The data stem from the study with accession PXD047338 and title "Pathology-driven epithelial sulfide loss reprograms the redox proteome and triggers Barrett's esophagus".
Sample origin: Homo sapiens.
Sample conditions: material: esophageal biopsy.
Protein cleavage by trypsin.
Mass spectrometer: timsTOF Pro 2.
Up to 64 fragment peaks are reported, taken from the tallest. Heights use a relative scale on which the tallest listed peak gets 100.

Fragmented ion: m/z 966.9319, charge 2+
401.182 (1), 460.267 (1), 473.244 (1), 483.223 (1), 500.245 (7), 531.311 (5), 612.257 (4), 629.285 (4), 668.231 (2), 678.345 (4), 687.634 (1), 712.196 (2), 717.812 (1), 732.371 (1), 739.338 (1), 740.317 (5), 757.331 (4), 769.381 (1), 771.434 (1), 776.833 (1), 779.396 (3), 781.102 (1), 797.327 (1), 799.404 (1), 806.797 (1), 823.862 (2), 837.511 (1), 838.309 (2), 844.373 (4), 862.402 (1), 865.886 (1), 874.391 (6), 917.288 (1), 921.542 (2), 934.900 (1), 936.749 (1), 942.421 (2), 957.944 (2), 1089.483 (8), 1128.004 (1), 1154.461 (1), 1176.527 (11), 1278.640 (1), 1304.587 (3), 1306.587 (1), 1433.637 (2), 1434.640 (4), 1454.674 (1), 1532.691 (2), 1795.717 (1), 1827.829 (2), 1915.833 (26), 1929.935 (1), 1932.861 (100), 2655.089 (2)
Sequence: NATNVEQSFM[Dioxidation]TM[Oxidation]AAEIK 0.90
PTMs: dioxidation on M10 and oxidation on M12
Molecular formula: C79H129N21O31S2
Intensity explained: 75%
Bonds covered: 12 of 16
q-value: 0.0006
Protein: Ras-related protein Rab-1A (RAB1A, P62820)
Residues: 157-173
Protein's organism: Homo sapiens
Annotated peaks:
mz,ion
401.182,b4
460.267,y4
483.223,b5-NH3
500.245,b5
531.311,y5
612.257,b6-NH3
629.285,b6
678.345,y6
739.338,b7-H2O
740.317,b7-NH3
757.331,b7
779.396,y7
823.862,y14++
844.373,b8
865.886,y15-NH3++
874.391,y15++
942.421,y8
957.944,precursor-H2O++
1089.483,y9
1154.461,b10
1176.527,y10
1304.587,y11
1433.637,y12
1434.640,y12 13C
1532.691,y13
1932.861,precursor